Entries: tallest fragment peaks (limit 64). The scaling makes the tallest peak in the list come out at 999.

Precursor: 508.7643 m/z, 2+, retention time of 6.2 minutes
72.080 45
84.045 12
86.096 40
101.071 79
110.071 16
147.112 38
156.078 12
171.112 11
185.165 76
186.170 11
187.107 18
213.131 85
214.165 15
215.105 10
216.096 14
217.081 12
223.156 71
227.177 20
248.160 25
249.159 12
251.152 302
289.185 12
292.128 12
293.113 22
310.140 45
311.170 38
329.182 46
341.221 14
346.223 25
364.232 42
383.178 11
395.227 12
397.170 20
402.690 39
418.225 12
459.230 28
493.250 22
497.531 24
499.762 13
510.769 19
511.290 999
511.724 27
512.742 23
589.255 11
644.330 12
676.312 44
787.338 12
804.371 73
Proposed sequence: VLQEEEAAK
Match confidence: 0.99
Modified residues: none; Theoretical neutral mass: 1015.5186 Da; Mass error: -4.5 ppm; Bond coverage: 6 of 8; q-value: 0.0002; Protein match: ATP-dependent protease ATPase subunit HslU (hslU, G4SVW7); Residues: 220-228; Organism: Methylotuvimicrobium alcaliphilum; Observed mass: 1015.514 Da; Order not shown by the fragments: none
Explained peaks:
ion	m/z
Q immonium	101.07
a(2)	185.17
y(7)	804.37
V immonium	72.08
y(6)	676.31
L/I immonium	86.10
y(7)++	402.69
y(1)	147.11
y(8)++	459.23
b(3)	341.22
precursor-H2O++	499.76
y(7)-NH3	787.34
E-H2O immonium	84.05
y(4)	418.23
y(3)	289.19
a(2) iso1	186.17

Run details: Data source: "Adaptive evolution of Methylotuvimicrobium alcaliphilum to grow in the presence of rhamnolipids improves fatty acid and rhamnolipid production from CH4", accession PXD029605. The sample was prepared from Methylotuvimicrobium alcaliphilum 20Z. Batch cultures in 10 ml Pi medium (3% NaCl) under methane:air at 30°C; cells harvested at 24 and 48 h, stored at −80°C; whole-proteome digestion and LC-MS/MS per published protocol; label-free NSAF quantification. Conditions of this sample: material: cells; medium: Pi medium with methane. Proteins were proteolysed with trypsin. MS/MS acquired on 6550 iFunnel Q-TOF LC/MS.